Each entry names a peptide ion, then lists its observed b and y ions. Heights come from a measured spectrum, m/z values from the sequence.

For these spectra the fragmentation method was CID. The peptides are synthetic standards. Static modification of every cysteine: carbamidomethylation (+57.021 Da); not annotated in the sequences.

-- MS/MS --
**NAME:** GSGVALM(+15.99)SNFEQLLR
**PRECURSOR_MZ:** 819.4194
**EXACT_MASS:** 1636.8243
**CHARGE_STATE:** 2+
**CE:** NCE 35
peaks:
• 288.20: 11 "y2"
• 301.15: 3 "b4"
• 372.19: 8 "b5"
• 401.29: 17 "y3"
• 460.25: 1 "y7(2+)"
• 485.27: 9 "b6"
• 503.77: 1 "y8(2+)"
• 529.35: 29 "y4"
• 577.29: 2 "y9(2+)"
• 632.31: 11 "b7"
• 658.39: 31 "y5"
• 669.35: 6 "y11(2+)"
• 719.34: 11 "b8"
• 747.39: 6 "y13(2+)"
• 790.91: 2 "y14(2+)"
• 805.46: 24 "y6"
• 833.38: 3 "b9"
• 919.50: 30 "y7"
• 980.45: 7 "b10"
• 1006.53: 100 "y8"
• 1109.49: 10 "b11"
• 1153.57: 88 "y9"
• 1237.55: 9 "b12"
• 1266.65: 45 "y10"
• 1337.69: 38 "y11"
• 1350.64: 9 "b13"
• 1436.76: 1 "y12"
• 1463.72: 21 "b14"
• 1493.78: 1 "y13"

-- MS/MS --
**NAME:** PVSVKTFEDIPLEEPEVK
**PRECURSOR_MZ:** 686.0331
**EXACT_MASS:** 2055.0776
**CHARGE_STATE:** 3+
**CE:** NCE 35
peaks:
• 197.13: 1 "b2"
• 246.18: 4 "y2"
• 256.17: 1 "b5(2+)"
• 284.16: 1 "b3"
• 375.22: 1 "y3"
• 380.22: 1 "b7(2+)"
• 383.23: 2 "b4"
• 444.74: 1 "b8(2+)"
• 470.75: 100 "y8(2+)"
• 472.28: 9 "y4"
• 502.26: 19 "b9(2+)"
• 511.32: 2 "b5"
• 527.29: 3 "y9(2+)"
• 558.80: 34 "b10(2+)"
• 584.81: 1 "y10(2+)"
• 601.32: 6 "y5"
• 607.33: 7 "b11(2+)"
• 612.37: 1 "b6"
• 649.33: 1 "y11(2+)"
• 663.87: 4 "b12(2+)"
• 722.86: 1 "y12(2+)"
• 728.39: 4 "b13(2+)"
• 730.36: 19 "y6"
• 759.44: 1 "b7"
• 773.39: 1 "y13(2+)"
• 792.91: 5 "b14(2+)"
• 837.44: 1 "y14(2+)"
• 841.44: 1 "b15(2+)"
• 843.45: 11 "y7"
• 886.97: 1 "y15(2+)"
• 888.48: 2 "b8"
• 905.96: 4 "b16(2+)"
• 930.49: 26 "y16(2+)"
• 940.50: 73 "y8"
• 955.49: 4 "b17(2+)"
• 980.02: 3 "y17(2+)"
• 1003.51: 10 "b9"
• 1053.58: 1 "y9"
• 1116.59: 52 "b10"
• 1168.61: 1 "y10"
• 1213.65: 1 "b11"
• 1297.65: 1 "y11"
• 1326.73: 1 "b12"
• 1444.72: 1 "y12"
• 1545.77: 1 "y13"
• 1584.82: 1 "b14"

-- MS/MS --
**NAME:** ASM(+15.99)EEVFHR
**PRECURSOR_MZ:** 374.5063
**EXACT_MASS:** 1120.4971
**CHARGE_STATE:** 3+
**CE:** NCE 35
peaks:
• 156.59: 1 "y2(2+)"
• 159.08: 11 "b2"
• 175.12: 21 "y1"
• 230.13: 6 "y3(2+)"
• 279.66: 8 "y4(2+)"
• 306.11: 2 "b3"
• 312.18: 11 "y2"
• 344.18: 8 "y5(2+)"
• 435.15: 3 "b4"
• 459.25: 17 "y3"
• 474.20: 2 "b8(2+)"
• 482.22: 100 "y7(2+)"
• 525.74: 98 "y8(2+)"
• 558.31: 3 "y4"
• 564.20: 6 "b5"
• 663.27: 2 "b6"
• 687.36: 1 "y5"
• 810.33: 1 "b7"
• 816.40: 1 "y6"